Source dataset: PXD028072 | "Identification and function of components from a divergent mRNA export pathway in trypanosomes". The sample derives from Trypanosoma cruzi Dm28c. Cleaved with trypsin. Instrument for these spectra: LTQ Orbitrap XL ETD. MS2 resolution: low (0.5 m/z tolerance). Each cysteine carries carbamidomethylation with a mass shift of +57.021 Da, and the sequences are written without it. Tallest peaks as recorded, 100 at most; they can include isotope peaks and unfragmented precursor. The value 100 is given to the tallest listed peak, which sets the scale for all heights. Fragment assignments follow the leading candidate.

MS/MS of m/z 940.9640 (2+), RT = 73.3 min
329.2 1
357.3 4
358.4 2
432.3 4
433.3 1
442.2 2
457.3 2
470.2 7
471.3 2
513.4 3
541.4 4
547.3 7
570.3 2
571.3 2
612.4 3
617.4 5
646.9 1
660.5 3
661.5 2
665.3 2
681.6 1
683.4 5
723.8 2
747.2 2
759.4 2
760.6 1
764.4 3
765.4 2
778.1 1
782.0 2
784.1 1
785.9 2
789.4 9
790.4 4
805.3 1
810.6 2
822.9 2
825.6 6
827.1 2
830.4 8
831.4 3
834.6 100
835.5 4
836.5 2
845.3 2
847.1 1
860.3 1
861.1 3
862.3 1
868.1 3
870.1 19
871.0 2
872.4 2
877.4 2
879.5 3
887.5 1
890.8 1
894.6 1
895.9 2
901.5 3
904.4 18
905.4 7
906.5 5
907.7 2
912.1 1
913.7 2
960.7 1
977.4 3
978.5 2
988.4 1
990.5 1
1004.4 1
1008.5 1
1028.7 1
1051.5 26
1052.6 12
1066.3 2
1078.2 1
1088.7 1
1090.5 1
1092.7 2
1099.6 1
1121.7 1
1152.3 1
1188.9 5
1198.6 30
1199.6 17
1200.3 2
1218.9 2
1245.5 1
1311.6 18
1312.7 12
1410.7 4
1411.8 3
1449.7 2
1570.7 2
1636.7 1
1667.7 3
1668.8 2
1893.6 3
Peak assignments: y4 (432.3), y5 (547.3), y6 (660.5), y7 (789.4), y8 (904.4), y9 (1051.5), y10 (1198.6), y11 (1311.6), y12 (1410.7), y14 (1667.7), y14^2 (834.6), y15^2 (870.1), b7 (683.4), b8 (830.4), b9 (977.4), b10 (1092.7), b13 (1449.7), y14-18^2 (825.6), y15-18^2 (861.1), y4+i (433.3), y7+i (790.4), b8+i (831.4), b9+i (978.5), y9+i (1052.6), y10+i (1199.6), y11+i (1312.7), y12+i (1411.8), y14+i (1668.8)
Putative peptide: AAAPCVLFFDELDSVAR, high, 99%
Modifications: only the fixed ones